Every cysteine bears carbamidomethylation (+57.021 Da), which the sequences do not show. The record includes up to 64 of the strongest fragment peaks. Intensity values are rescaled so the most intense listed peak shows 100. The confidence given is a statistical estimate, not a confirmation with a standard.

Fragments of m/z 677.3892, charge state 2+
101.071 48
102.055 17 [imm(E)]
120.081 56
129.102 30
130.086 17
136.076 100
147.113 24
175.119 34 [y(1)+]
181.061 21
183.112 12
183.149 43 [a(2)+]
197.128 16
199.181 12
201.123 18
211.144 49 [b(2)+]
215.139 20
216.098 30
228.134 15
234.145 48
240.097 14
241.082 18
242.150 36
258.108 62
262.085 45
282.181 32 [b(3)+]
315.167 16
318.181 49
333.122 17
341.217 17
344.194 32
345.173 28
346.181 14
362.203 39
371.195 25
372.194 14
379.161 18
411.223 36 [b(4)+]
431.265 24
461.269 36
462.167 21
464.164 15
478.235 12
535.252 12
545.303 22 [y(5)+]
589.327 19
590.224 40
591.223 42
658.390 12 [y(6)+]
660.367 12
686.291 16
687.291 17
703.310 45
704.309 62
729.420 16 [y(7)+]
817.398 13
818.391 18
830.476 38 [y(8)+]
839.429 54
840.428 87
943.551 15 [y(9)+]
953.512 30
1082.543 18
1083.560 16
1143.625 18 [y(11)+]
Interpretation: [Delta:H(2)C(2)]-LAAELTALGALER (probable, 85%)
Mods: an acetaldehyde adduct on the N-terminus
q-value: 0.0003
Source protein: Family with sequence similarity 98, member C (Fam98c, E9PYD1)
Location: 38-50
Taxon: Mus musculus
Measured neutral mass: 1352.764 Da
Residues whose order the peaks leave open: L1-A2, G9-E12

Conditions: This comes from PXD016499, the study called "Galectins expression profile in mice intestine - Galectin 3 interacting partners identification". The origin of the sample is Mus musculus. Sample details: strain: C57BL/6; material: jejunum enterocytes. Proteins were proteolysed with trypsin. MS2 fragmentation method: HCD.